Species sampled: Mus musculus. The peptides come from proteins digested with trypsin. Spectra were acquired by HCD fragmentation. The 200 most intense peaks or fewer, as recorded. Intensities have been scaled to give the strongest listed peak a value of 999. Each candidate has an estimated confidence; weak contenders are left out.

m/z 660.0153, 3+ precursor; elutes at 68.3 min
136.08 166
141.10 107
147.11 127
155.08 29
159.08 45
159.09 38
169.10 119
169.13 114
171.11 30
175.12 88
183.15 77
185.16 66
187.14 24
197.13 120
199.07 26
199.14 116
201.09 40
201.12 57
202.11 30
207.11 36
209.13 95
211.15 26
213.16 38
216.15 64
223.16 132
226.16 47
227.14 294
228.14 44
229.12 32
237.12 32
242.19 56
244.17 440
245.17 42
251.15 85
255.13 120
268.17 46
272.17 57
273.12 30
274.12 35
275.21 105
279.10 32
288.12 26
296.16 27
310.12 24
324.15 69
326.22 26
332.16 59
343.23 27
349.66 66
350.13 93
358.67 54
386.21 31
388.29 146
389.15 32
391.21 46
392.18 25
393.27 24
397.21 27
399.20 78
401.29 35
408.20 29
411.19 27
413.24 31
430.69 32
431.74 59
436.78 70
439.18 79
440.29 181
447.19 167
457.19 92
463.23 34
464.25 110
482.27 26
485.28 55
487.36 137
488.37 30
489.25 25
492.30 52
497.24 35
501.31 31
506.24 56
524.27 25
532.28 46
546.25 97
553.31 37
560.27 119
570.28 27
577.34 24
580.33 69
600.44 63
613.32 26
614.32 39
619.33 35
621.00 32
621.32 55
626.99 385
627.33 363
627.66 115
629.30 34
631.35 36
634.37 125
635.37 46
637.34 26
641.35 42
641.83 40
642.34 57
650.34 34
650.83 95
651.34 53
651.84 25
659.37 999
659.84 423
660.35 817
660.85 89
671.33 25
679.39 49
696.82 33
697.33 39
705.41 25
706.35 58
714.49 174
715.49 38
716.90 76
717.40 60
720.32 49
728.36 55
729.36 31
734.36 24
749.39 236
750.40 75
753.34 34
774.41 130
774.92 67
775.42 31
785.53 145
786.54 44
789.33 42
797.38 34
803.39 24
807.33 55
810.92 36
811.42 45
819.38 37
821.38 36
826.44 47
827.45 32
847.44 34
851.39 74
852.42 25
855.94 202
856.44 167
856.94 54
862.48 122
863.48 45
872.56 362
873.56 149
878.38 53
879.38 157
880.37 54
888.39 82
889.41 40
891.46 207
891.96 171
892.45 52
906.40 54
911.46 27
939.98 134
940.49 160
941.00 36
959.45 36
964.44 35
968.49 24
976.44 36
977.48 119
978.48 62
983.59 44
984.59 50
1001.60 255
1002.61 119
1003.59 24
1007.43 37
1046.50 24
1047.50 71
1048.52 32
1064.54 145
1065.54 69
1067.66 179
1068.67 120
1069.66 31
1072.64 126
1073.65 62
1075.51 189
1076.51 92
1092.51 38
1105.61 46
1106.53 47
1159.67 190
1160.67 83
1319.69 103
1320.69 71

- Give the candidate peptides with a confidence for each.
  - VPAYDLC[+57.0215]SAESANLVLKK (prob. 99%)

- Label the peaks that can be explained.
  y1 147.11 | y2 275.21 | y3 388.29 | y4 487.36 | y5 600.44 | y6 714.49 | y7 785.53 | y7 2+ 393.27 | y8 872.56 | y8 2+ 436.78 | y9 1001.60 | y9 2+ 501.31 | y10 1072.64 | y11 1159.67 | y11 2+ 580.33 | y12 1319.69 | y13 2+ 716.90 | y14 2+ 774.41 | y15 2+ 855.94 | y16 2+ 891.46 | y17 2+ 939.98 | y17 3+ 626.99 | b2 197.13 | b3 268.17 | b5 546.25 | b7 819.38 | b8 906.40 | y9-H2O 983.59 | y9-H2O 2+ 492.30 | y15-NH3 2+ 847.44 | b8-H2O 888.39 | a2 169.13 | internal SAN 273.12 | internal PAY 332.16 | internal SANL 386.21 | internal NLVL 440.29 | internal PAYD 447.19 | internal PAYDL 560.27 | immonium Y 136.08 | y17 3+ 13C 627.33 | y17 3+ 13C2 627.66 | y6 13C 715.49 | y13 2+ 13C 717.40 | y14 2+ 13C 774.92 | y14 2+ 13C2 775.42 | y7 13C 786.54 | y15 2+ 13C 856.44 | y15 2+ 13C2 856.94 | y8 13C 873.56 | y16 2+ 13C 891.96 | y16 2+ 13C2 892.45 | y17 2+ 13C 940.49 | y9-H2O 13C 984.59 | y9 13C 1002.61 | y10 13C 1073.65 | y11 13C 1160.67 | y12 13C 1320.69